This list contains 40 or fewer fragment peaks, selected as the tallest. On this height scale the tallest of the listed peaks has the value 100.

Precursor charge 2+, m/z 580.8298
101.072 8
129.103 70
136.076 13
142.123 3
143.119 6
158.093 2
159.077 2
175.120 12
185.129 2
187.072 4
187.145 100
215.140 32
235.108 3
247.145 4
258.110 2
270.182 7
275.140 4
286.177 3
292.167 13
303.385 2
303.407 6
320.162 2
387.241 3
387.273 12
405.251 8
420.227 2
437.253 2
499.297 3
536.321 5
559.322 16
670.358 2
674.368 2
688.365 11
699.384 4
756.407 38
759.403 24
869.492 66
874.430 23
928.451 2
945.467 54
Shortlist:
- YKLGYVVYR - 99%
Modifications: none | Precursor mass error: +5.2 ppm | Bond coverage: 7 of 8 | Taxon: Drosophila melanogaster
Peak identities: immonium Y 136.076; y1-NH3+ 158.093; y1+ 175.120; b2-NH3+ 275.140; b2+ 292.167; internal-GYV 320.162; b3-H2O+ 387.241; b3+ 405.251; y3-NH3+ 420.227; y3+ 437.253; y8++ 499.297; y4+ 536.321; y5+ 699.384; y6+ 756.407; y7+ 869.492
Apparently also in the isolation window: TLADAEGDVLR, 2+, precursor 580.30. Ions: b2+ 215.140; b3+ 286.177; y3+ 387.273; y5+ 559.322; y6+ 688.365; y7+ 759.403; y8+ 874.430; y9+ 945.467

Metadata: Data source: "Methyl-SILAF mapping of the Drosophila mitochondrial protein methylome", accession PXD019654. This sample is of Drosophila melanogaster origin. Proteolysis: trypsin. Frag. method: HCD.